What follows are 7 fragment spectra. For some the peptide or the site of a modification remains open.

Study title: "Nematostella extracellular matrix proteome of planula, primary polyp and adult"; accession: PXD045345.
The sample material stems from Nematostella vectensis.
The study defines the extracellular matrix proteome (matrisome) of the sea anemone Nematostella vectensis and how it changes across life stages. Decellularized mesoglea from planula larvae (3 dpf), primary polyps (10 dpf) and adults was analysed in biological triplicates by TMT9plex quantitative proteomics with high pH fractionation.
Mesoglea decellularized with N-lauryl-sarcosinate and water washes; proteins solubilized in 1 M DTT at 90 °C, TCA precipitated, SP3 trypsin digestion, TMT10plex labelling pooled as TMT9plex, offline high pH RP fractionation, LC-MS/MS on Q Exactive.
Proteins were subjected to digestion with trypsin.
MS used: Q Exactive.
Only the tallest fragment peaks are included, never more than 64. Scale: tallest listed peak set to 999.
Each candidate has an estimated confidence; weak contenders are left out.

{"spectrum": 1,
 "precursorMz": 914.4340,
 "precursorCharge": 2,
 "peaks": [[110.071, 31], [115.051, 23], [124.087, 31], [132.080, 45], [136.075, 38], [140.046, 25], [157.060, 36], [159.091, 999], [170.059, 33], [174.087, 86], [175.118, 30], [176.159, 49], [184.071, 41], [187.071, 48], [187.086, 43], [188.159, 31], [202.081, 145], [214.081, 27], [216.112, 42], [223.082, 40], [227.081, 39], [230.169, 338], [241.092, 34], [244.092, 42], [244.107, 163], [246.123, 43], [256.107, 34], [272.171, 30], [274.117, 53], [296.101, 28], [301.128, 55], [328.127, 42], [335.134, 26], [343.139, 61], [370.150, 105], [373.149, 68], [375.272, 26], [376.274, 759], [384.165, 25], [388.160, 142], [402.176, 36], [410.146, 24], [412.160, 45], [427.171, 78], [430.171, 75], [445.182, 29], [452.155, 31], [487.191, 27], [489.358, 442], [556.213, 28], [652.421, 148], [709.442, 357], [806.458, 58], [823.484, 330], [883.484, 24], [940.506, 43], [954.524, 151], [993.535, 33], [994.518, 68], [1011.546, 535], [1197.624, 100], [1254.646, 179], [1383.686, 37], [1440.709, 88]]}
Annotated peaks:
136.075 → Y immonium
159.091 → W immonium
174.087 → a2
184.071 → b2-H2O
187.071 → int GE
202.081 → b2
216.112 → int WG-CO
230.169 → tag ion
244.092 → int GEG
244.107 → int WG
246.123 → int SW-CO
256.107 → int SW-H2O
274.117 → int SW
301.128 → int GWG
335.134 → int NGY
370.150 → b3-H2O
373.149 → int WGE
376.274 → y1
388.160 → b3
427.171 → b4-H2O
430.171 → int WGEG
445.182 → b4
489.358 → y2
556.213 → b5-H2O
652.421 → y3
709.442 → y4
806.458 → y5-NH3
823.484 → y5
954.524 → y6
994.518 → y7-NH3
1011.546 → y7
1197.624 → y8
1254.646 → y9
1383.686 → y10
1440.709 → y11
Peptide: NSWGEGWGMNGYIK(tmt) (prob. 99%)
Modified residues: a TMT 6/10/11-plex tag on K14
Molecular formula: C80[13C]4H119N20[15N]O23S
Species: Nematostella vectensis
Order taken from the database: N1-S2

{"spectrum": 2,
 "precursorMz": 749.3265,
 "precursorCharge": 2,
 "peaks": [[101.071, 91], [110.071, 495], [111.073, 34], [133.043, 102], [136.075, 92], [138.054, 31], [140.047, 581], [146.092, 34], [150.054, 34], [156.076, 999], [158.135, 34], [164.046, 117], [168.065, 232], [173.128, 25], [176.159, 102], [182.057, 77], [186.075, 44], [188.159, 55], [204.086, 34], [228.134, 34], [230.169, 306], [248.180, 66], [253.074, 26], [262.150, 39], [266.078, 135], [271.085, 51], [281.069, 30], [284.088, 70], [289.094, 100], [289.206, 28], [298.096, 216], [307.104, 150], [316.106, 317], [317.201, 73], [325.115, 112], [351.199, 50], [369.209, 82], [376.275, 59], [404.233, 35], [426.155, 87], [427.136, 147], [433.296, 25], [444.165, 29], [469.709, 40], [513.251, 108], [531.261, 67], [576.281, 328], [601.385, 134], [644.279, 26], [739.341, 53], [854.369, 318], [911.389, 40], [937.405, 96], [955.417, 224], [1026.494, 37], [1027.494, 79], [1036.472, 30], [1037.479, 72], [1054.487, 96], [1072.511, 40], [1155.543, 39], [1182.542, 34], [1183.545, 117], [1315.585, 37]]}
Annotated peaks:
101.071 → Q immonium
110.071 → H immonium
133.043 → C(cam) immonium
136.075 → Y immonium
156.076 → y1
228.134 → int VQ
230.169 → tag ion
289.094 → int QC(cam)
289.206 → a1
298.096 → y2-H2O
316.106 → y2
317.201 → b1
404.233 → b2
426.155 → y3-H2O
427.136 → y3-NH3
444.165 → y3
576.281 → b4
644.279 → y5
739.341 → b5
854.369 → b6
937.405 → b7-H2O
955.417 → b7
1026.494 → a8
1036.472 → b8-H2O
1054.487 → b8
1182.542 → b9
Peptide: (tmt)-SSGDYDTVQC(cam)H (prob. 99%)
Modified residues: a TMT 6/10/11-plex tag on the N-terminus and carbamidomethylation on C10
Molecular formula: C58[13C]4H93N16[15N]O24S
Species: Nematostella vectensis
Order taken from the database: G3-D4

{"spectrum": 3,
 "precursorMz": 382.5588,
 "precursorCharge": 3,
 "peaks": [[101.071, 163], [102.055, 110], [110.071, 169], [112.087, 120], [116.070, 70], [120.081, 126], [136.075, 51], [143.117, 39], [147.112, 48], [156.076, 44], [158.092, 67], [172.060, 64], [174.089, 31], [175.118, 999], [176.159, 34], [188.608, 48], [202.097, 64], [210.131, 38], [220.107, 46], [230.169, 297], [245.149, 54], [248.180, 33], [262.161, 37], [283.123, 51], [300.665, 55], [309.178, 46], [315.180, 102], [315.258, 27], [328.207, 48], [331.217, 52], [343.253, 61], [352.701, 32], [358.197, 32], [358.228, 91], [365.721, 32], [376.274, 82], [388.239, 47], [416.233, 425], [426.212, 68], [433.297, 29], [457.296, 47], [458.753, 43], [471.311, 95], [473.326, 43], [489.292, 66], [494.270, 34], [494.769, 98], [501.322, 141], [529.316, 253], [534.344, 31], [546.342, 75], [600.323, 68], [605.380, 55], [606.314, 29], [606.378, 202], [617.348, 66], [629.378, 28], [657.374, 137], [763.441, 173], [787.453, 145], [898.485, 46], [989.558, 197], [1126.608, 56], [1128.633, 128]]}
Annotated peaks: none made
Peptide: unassigned

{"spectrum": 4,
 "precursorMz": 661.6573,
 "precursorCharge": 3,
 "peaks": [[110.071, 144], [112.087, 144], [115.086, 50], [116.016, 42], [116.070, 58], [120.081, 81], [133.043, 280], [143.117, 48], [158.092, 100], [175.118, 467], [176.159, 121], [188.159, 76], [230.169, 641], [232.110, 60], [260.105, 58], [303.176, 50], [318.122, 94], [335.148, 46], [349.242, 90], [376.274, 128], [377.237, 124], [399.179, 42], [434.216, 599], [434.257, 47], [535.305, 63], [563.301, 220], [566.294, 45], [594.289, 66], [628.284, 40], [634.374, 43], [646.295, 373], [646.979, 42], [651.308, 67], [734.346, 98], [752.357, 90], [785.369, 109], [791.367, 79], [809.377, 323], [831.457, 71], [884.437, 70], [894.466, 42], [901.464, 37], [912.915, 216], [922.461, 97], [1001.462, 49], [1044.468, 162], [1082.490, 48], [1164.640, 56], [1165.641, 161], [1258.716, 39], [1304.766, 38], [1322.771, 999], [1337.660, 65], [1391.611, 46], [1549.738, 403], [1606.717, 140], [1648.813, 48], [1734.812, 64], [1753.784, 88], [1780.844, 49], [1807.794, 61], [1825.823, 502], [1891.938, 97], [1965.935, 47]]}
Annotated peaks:
112.087 → R-NH3 immonium
120.081 → F immonium
133.043 → C(cam) immonium
158.092 → y1-NH3
175.118 → y1
230.169 → tag ion
232.110 → int C(cam)V-CO
260.105 → int C(cam)V
318.122 → y2-NH3
335.148 → y2
349.242 → a1
377.237 → b1
434.216 → y3
434.257 → b2
566.294 → a3
594.289 → b3
646.295 → y5
651.308 → b4
734.346 → b5-H2O
752.357 → b5
785.369 → y6-NH3
791.367 → b6-H2O
809.377 → b6
884.437 → y7-NH3
894.466 → a7
901.464 → y7
922.461 → b7
1044.468 → y8-NH3
1082.490 → b8
1337.660 → b10
1549.738 → b12
1606.717 → y14
1648.813 → b13
Peptide: (tmt)-FGC(cam)GTGIC(cam)VRPN(deam)VC(cam)R (prob. 99%)
Modified residues: a TMT 6/10/11-plex tag on the N-terminus, carbamidomethylation on C3, carbamidomethylation on C8, deamidation on N12 and carbamidomethylation on C14
Molecular formula: C79[13C]4H136N25[15N]O24S3
Species: Nematostella vectensis
Order taken from the database: V9-R10, P11-N12

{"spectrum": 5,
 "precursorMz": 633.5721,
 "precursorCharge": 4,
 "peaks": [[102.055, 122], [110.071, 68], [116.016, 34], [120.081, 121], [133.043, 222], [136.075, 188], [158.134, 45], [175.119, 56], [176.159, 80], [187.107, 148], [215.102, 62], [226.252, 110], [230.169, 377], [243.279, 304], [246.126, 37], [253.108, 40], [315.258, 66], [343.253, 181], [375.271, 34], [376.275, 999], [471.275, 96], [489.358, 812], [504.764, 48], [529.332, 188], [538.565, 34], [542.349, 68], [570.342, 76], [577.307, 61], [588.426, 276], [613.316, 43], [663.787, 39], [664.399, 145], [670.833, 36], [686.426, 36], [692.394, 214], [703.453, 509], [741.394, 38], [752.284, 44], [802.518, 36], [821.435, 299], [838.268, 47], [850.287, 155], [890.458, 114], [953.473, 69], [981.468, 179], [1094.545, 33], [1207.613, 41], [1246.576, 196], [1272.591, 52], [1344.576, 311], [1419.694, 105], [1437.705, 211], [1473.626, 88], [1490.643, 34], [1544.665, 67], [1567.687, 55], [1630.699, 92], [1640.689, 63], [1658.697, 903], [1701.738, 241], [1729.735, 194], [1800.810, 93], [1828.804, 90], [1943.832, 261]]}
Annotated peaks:
102.055 → E immonium
133.043 → C(cam) immonium
136.075 → Y immonium
187.107 → int VD-CO
215.102 → int VD
230.169 → tag ion
315.258 → a1
343.253 → b1
376.275 → y1
489.358 → y2
529.332 → b2
588.426 → y3
613.316 → y9++
664.399 → a3
670.833 → y10++
686.426 → y4-NH3
692.394 → b3
703.453 → y4
802.518 → y5
821.435 → b4
953.473 → a5
981.468 → b5
1094.545 → b6
1207.613 → y9-H2O
1419.694 → y11-H2O
1437.705 → y11
1473.626 → b9
1544.665 → b10
1630.699 → a11
1640.689 → b11-H2O
1658.697 → b11
1701.738 → a12
1729.735 → b12
1800.810 → a13
1828.804 → b13
1943.832 → b14
Peptide: (tmt)-IWYEC(cam)IPDEANAVDVLK(tmt) plus a potassium ion in place of a proton (+37.956 Da), site not determined (prob. 90%)
Species: Nematostella vectensis

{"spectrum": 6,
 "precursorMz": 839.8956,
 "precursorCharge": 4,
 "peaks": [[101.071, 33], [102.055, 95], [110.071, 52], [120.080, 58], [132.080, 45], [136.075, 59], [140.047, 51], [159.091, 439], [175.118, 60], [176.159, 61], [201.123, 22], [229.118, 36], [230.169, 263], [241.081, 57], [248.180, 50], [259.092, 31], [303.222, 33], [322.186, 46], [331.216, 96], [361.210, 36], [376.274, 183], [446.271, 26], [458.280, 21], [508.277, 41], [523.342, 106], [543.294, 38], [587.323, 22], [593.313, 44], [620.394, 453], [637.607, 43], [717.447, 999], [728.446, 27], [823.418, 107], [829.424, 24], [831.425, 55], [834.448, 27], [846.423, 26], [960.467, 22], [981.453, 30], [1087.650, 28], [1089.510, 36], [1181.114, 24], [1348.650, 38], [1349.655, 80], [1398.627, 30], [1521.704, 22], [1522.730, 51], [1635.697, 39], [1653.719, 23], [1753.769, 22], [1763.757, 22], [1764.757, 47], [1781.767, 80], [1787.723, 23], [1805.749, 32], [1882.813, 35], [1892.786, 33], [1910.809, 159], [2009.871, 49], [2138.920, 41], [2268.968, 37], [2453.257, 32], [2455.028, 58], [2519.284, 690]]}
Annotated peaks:
101.071 → Q immonium
102.055 → E immonium
110.071 → H immonium
120.080 → F immonium
159.091 → W immonium
201.123 → int IS
229.118 → int EV
230.169 → tag ion
241.081 → int EE-H2O
259.092 → int EE
361.210 → b1
376.274 → y1
508.277 → b2
523.342 → y2
620.394 → y3
637.607 → b15+++
717.447 → y4
823.418 → b5
1089.510 → b7
1398.627 → b10
1635.697 → b13-H2O
1653.719 → b13
1753.769 → a14
1763.757 → b14-H2O
1781.767 → b14
1882.813 → a15
1892.786 → b15-H2O
1910.809 → b15
2009.871 → b16
2138.920 → b17
Peptide: (tmt)-MFISDHEGHDN(-nh3)GTQEVEEEGWPPFK(tmt) (prob. 70%)

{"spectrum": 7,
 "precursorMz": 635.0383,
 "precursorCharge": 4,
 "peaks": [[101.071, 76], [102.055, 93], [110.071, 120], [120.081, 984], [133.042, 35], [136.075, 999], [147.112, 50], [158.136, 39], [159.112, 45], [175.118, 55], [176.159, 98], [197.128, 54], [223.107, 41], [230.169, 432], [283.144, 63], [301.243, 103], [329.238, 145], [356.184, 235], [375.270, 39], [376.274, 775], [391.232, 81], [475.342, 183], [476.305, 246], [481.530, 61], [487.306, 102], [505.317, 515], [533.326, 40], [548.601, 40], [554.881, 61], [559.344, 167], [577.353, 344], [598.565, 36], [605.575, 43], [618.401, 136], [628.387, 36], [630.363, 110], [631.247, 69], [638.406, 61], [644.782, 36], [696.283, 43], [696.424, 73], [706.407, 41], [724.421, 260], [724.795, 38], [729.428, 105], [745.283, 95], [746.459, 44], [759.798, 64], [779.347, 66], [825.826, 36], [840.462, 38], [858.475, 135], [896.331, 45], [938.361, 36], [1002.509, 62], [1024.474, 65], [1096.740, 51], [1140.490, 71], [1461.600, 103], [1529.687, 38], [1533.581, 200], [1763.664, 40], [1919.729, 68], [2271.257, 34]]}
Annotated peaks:
101.071 → Q immonium
102.055 → E immonium
120.081 → F immonium
133.042 → C(cam) immonium
136.075 → Y immonium
230.169 → tag ion
301.243 → a1
329.238 → b1
376.274 → y1
476.305 → b2
487.306 → y2-H2O
505.317 → y2
559.344 → b3-H2O
577.353 → b3
618.401 → y3
644.782 → y8++
696.424 → a4
706.407 → b4-H2O
724.421 → b4
724.795 → y9++
729.428 → y4-NH3
746.459 → y4
759.798 → y10-NH3++
825.826 → y11++
858.475 → y5-NH3
1002.509 → b6
1140.490 → y7-NH3
1533.581 → b10
1919.729 → b13
Peptide: (tmt)-VFTFYDSC(cam)MDEEQIEK(tmt) + a calcium ion in place of two protons (+37.947 Da) (site open) (prob. 90%)
Species: Nematostella vectensis